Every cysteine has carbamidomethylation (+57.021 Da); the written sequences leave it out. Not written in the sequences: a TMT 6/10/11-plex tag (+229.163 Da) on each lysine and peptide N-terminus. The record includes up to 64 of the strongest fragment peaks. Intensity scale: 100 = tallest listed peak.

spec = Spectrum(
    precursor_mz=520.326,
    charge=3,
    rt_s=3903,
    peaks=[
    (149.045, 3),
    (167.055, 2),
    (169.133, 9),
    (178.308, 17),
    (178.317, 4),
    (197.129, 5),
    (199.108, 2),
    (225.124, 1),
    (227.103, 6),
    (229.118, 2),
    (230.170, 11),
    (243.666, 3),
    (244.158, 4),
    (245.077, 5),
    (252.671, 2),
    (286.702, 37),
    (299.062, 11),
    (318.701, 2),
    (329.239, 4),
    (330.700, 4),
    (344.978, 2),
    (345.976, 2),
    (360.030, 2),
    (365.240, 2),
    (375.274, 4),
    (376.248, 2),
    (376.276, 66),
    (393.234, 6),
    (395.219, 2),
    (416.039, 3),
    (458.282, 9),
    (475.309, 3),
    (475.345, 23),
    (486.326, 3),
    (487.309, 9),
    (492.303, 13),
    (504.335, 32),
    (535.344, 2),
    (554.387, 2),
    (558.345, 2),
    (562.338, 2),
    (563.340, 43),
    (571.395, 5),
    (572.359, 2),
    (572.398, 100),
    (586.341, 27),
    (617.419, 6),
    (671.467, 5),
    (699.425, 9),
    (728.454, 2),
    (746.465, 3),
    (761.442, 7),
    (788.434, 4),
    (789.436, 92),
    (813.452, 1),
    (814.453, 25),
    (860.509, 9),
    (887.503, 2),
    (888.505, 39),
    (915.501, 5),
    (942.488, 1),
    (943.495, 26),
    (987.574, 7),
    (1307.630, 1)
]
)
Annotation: [(376.276, "y1 +K"), (475.345, "y2 +V"), (572.398, "y3 +P"), (286.702, "y3²⁺"), (671.467, "y4 +V"), (393.234, "b1 +Y"), (492.303, "b2 +V"), (563.340, "b3 +A"), (789.436, "b5 +PE"), (888.505, "b6 +V"), (987.574, "b7 +V"), (554.387, "y3-H2O"), (365.240, "a1"), (535.344, "a3"), (761.442, "a5"), (860.509, "a6"), (169.133, "internal-VP-CO"), (197.129, "internal-VP"), (199.108, "internal-PE-CO"), (227.103, "internal-PE"), (229.118, "internal-EV"), (230.170, "tag ion")]
Call: YVAPEVVPVK
Estimated probability: 0.99
Chemical formula: C69[13C]8H125N13[15N]2O18
Share of listed intensity explained: 66%
Neutral mass: 1557.956 Da
Probably mixed in: VEQLDELQK (3+), giving b2 458.282, y2 504.335, b3 586.341, y3 617.419, b4 699.425, y4 746.465, b5 814.453, b6 943.495

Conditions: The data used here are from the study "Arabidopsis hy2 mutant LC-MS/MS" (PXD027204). Organism of origin: Arabidopsis thaliana. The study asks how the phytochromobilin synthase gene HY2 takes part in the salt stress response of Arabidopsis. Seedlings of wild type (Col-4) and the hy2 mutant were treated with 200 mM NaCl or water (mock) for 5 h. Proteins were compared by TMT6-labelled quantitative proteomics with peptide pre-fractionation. The sample: strain: Col-4; material: seedlings; genotype: wild type; medium: half-strength Murashige and Skoog, 1% sucrose, agar; fraction: 5. Enzyme: trypsin. Spectra were recorded on Orbitrap Fusion Lumos using HCD fragmentation.